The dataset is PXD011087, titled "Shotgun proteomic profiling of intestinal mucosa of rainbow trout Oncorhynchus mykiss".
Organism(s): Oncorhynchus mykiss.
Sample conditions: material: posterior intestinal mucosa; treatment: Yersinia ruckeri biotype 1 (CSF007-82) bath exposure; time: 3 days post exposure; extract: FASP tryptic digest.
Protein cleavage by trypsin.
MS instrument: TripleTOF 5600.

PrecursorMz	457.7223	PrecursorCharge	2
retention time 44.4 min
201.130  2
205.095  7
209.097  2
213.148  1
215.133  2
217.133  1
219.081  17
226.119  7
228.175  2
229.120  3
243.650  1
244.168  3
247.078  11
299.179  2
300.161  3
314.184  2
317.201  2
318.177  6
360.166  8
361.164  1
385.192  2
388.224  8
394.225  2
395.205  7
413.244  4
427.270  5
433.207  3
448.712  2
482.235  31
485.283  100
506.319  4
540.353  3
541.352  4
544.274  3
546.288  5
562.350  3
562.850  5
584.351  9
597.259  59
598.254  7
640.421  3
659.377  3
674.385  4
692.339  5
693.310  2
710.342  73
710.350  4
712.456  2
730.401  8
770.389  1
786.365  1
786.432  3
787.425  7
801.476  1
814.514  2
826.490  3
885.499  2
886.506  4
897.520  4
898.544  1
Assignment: GFLDSGYR [very strong, 99%]
Mods: none; Monoisotopic mass: 913.4294 Da; Precursor neutral mass: 913.430 Da; Residues the ladder does not order: G1-F2, G6-R8
Fragment annotation: {"205.095": "b2", "318.177": "b3", "395.205": "y3", "433.207": "b4", "448.712": "prec-18^2+", "482.235": "y4", "597.259": "y5", "692.339": "y6-18", "693.310": "y6-17", "710.350": "y6"}